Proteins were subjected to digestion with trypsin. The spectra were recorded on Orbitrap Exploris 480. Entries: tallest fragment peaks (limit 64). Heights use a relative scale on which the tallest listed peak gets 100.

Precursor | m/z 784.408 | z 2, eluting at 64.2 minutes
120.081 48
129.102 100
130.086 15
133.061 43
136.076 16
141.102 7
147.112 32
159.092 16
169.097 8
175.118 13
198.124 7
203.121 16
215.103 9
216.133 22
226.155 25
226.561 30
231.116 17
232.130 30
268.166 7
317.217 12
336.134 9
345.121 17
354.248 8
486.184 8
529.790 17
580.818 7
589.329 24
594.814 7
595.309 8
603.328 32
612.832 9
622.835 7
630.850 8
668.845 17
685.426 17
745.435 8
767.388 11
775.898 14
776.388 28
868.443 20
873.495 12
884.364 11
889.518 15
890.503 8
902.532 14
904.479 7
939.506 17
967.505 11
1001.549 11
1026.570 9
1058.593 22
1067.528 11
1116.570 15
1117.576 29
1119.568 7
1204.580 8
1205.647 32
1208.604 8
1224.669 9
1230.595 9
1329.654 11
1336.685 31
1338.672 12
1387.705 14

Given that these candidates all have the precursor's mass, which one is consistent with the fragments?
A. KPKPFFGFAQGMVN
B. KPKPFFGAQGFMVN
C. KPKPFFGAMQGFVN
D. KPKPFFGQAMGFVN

KPKPFFGAQGFMVN, candidate B.

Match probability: 99%
Fragment ions: 120.08 = immonium F, 133.06 = y1, 215.10 = y2-NH3, 226.16 = b2, 232.13 = y2, 354.25 = b3, 529.79 = b10++, 594.81 = b11-NH3++, 603.33 = b11++, 668.85 = b12++, 745.44 = b6, 775.90 = prec-NH3++, 873.50 = b8, 1001.55 = b9, 1058.59 = b10, 1205.65 = b11, 1336.69 = b12